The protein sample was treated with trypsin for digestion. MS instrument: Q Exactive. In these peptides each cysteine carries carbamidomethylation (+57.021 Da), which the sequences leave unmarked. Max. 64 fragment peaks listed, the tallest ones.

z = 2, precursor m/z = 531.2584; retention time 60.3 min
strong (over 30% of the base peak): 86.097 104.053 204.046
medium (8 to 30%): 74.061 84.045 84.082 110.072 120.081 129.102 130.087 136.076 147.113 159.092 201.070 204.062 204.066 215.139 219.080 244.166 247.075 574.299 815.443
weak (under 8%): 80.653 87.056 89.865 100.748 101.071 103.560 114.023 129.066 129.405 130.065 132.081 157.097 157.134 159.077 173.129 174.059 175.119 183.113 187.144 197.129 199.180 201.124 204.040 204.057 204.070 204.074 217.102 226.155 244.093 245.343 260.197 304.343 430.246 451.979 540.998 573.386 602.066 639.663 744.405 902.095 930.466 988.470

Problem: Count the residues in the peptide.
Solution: Number of residues: 10.

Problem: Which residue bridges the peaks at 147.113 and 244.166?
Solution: They sit 97.053 apart, and that matches proline (P) (residue mass 97.053).

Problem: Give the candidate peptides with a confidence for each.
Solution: MDAGIGSWPK
Conf.: 99%

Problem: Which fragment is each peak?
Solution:
m/z 84.082: imm(K-NH3)
m/z 86.097: imm(L/I)
m/z 101.071: internal-AG-CO
m/z 104.053: imm(M)
m/z 129.066: internal-AG
m/z 129.102: y1-H2O
m/z 130.087: y1-NH3
m/z 147.113: y1
m/z 159.092: imm(W)
m/z 219.080: a2
m/z 226.155: y2-H2O
m/z 244.093: internal-DAG
m/z 244.166: y2
m/z 247.075: b2
m/z 430.246: y3
m/z 574.299: y5
m/z 744.405: y7
m/z 815.443: y8
m/z 930.466: y9

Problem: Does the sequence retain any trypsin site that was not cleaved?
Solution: It has none.

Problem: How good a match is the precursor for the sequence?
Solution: The computed m/z is 531.2579; the error is therefore +1.0 ppm.

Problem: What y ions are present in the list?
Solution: y1, y2, y3, y5, y7, y8 and y9.